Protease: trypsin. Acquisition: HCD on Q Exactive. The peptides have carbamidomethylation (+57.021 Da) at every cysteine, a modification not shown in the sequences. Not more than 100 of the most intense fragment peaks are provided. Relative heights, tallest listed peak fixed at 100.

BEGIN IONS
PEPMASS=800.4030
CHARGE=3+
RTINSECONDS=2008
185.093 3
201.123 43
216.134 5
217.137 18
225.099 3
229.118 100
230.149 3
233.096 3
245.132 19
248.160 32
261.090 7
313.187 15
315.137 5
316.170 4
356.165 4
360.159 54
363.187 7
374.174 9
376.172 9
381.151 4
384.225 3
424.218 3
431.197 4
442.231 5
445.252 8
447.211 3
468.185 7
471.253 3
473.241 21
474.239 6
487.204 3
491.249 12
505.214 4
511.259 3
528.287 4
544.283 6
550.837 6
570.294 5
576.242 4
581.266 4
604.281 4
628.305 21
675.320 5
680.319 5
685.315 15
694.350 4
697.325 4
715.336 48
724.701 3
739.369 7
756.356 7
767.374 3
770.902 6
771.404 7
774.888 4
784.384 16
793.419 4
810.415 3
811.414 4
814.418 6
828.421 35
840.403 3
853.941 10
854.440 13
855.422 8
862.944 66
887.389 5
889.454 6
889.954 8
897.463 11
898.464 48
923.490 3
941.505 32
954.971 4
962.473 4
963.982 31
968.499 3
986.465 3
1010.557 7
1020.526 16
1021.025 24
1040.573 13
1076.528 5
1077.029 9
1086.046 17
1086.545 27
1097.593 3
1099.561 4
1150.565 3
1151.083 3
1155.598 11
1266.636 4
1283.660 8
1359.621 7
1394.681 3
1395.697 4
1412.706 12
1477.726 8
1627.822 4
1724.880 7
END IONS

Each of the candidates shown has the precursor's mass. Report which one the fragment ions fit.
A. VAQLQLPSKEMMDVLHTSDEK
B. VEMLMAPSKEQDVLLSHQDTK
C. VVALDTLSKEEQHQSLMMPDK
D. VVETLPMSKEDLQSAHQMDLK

Answer: B

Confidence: 99%
Fragment annotation: 185.093 [int. PS], 201.123 [a2], 216.134 [int. SK], 217.137 [int. ML-28], 225.099 [int. SH], 229.118 [b2], 230.149 [y2-18], 233.096 [int. EM-28], 245.132 [int. ML], 248.160 [y2], 261.090 [int. EM], 313.187 [int. PSK], 316.170 [int. LMA], 356.165 [int. EML-18], 360.159 [b3], 363.187 [y3], 374.174 [int. EML], 376.172 [int. MLM], 381.151 [int. HQD], 384.225 [int. APSK], 442.231 [int. PSKE], 447.211 [int. MLMA], 468.185 [int. SHQD], 471.253 [y8^2+], 473.241 [b4], 491.249 [y4], 505.214 [int. EMLM], 604.281 [b5], 628.305 [y5], 675.320 [b6], 680.319 [b12^2+], 685.315 [int. PSKEQD], 697.325 [y6-18], 715.336 [y6], 770.902 [y13^2+], 771.404 [y13^2+ 13C], 810.415 [y7-18], 814.418 [y14^2+], 828.421 [y7], 853.941 [y15-18^2+], 854.440 [y15-18^2+ 13C], 862.944 [y15^2+], 889.454 [y16-18^2+], 889.954 [y16-17^2+], 898.464 [y16^2+], 923.490 [y8-18], 941.505 [y8], 963.982 [y17^2+], 1020.526 [y18^2+], 1021.025 [y18^2+ 13C], 1040.573 [y9], 1076.528 [b19^2+], 1077.029 [b19^2+ 13C], 1086.046 [y19^2+], 1086.545 [y19^2+ 13C], 1150.565 [y20^2+], 1155.598 [y10], 1266.636 [y11-17], 1283.660 [y11], 1359.621 [b12], 1394.681 [y12-18], 1412.706 [y12], 1627.822 [y14], 1724.880 [y15]